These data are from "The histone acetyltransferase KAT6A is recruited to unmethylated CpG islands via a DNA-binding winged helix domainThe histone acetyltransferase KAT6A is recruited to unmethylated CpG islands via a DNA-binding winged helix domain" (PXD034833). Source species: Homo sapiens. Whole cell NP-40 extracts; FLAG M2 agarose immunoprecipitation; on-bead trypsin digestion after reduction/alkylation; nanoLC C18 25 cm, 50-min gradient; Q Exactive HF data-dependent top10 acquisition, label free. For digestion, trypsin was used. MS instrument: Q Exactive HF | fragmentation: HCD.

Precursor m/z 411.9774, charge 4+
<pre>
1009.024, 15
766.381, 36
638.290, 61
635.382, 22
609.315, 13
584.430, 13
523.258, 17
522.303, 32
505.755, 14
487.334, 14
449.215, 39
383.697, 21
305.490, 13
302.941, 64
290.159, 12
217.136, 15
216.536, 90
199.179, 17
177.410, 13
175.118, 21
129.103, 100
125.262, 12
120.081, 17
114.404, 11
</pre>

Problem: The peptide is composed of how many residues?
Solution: 14 amino acid residues.

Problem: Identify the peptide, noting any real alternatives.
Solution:
1. LLHGTLIMKDSNFR, probability 99%

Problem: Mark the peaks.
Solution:
- 120.081: imm(F)
- 175.118: y1
- 199.179: a2
- 383.697: y6++
- 449.215: y7++
- 505.755: y8++
- 522.303: b5
- 523.258: y4
- 635.382: b6
- 638.290: y5
- 766.381: y6

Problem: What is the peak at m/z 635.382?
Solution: The ion at m/z 635.382 is b6, corresponding to the first 6 residues (LLHGTL), charge 1+.

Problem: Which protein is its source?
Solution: Integrator complex subunit 11 (INTS11, Q5TA45), residues 478 to 491.